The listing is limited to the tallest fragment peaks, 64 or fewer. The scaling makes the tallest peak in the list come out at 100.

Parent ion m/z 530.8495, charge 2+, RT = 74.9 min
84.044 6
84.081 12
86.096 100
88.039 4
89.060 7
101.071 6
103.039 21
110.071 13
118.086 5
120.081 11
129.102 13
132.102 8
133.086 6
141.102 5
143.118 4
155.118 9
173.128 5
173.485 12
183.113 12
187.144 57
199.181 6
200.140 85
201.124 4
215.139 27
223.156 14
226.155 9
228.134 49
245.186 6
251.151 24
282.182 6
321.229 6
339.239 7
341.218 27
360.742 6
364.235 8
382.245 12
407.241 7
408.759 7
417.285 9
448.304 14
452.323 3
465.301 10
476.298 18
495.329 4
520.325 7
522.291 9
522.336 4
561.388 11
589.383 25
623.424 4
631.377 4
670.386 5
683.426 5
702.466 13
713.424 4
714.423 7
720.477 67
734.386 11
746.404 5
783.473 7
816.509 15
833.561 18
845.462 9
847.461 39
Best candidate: NLLPKLHII
Certainty: confident, 99%
Theoretical neutral mass: 1059.6805 Da; Intensity explained: 59%; Bond coverage: 7 of 8; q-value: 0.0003; Neutral mass: 1059.684 Da; Order not shown by the fragments: N1-L2
Matched peaks:
84.08: imm. K-NH3
86.10: imm. L/I
110.07: imm. H
132.10: y1
200.14: a2
223.16: internal LH-CO
226.16: internal PK
228.13: b2
245.19: y2
251.15: internal LH
339.24: internal LPK
341.22: b3
360.74: y6++
364.24: y3-H2O
382.25: y3
408.76: b7++
417.29: y7++
452.32: internal LLPK
465.30: b8++
476.30: internal PKLH
495.33: y4
522.34: p-NH3++
589.38: internal PKLHI
623.42: y5
720.48: y6
816.51: b7
833.56: y7

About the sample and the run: The sample was obtained from Homo sapiens. Experimental condition: run type: fraction series; strain: SK-N-MC expressing HLA-A*02:01; material: cells; health: Ewing sarcoma; treatment: interferon gamma; dose: 100 IU/mL; time: 24 h; extract: HLA class I peptides (bb7.2 immunoprecipitation); fraction: 2. These peptides were analyzed without prior protease digestion. Fragmentation was carried out by HCD, with Orbitrap Fusion as the instrument.